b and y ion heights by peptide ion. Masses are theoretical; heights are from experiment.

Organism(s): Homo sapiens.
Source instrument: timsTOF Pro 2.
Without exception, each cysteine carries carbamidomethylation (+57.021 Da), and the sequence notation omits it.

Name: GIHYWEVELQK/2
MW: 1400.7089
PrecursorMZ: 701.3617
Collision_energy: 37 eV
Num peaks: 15
275.171 506 y2+
308.172 960 b3+
388.255 999 y3+
471.235 759 b4+
517.298 616 y4+
616.366 350 y5+
657.314 798 b5+
745.409 779 y6+
786.357 350 b6+
885.425 921 b7+
931.488 889 y7+
1014.468 882 b8+
1094.552 156 y8+
1127.552 156 b9+
1231.611 564 y9+

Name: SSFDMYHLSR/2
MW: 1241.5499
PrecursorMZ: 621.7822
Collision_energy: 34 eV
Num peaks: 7
512.294 872 y4+
675.357 340 y5+
731.271 691 b6+
806.398 924 y6+
921.425 584 y7+
981.413 617 b8+
1068.493 999 y8+

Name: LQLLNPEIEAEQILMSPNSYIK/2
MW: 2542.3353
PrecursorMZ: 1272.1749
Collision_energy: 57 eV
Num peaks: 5
721.388 988 y6+
808.420 967 y7+
921.540 680 b8+
1052.544 861 y9+
1121.620 999 b10+

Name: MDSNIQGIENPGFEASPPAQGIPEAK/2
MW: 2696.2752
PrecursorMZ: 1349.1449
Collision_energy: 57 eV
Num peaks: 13
444.245 554 y4+
561.234 710 b5+
689.292 632 b6+
742.409 704 y7+
746.314 337 b7+
859.398 289 b8+
988.440 559 b9+
1007.552 277 y10+
1094.584 445 y11+
1102.483 999 b10+
1165.621 307 y12+
1256.558 325 b12+
1595.806 602 y16+

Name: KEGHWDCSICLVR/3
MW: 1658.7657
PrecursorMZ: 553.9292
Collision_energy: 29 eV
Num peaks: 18
274.187 370 y2+
377.169 605 b6++
452.225 758 b4+
457.185 670 b7++
500.701 623 b8++
547.302 876 y4+
637.258 494 b10++
638.305 347 b5+
660.386 999 y5+
673.311 394 y10++
701.821 170 y11++
747.418 864 y6+
753.331 364 b6+
766.343 540 y12++
907.449 752 y7+
913.362 781 b7+
1000.394 276 b8+
1022.476 811 y8+

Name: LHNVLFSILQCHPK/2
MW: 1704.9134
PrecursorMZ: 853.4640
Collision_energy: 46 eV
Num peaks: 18
244.166 519 y2+
251.150 999 b2+
365.193 765 b3+
381.224 457 y3+
464.262 919 b4+
541.255 828 y4+
577.346 348 b5+
669.314 662 y5+
724.414 440 b6+
811.446 959 b7+
895.482 874 y7+
924.530 400 b8+
982.514 388 y8+
1129.582 360 y9+
1165.673 400 b10+
1242.666 451 y10+
1341.735 457 y11+
1455.778 314 y12+

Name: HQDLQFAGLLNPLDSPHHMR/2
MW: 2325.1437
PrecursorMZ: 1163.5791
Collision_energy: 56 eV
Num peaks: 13
381.152 637 b3+
494.236 459 b4+
677.330 609 y5+
764.362 999 y6+
769.363 370 b6+
840.400 643 b7+
879.389 335 y7+
897.421 691 b8+
1010.505 506 b9+
1089.526 260 y9+
1123.589 890 b10+
1316.653 493 y11+
1486.758 438 y13+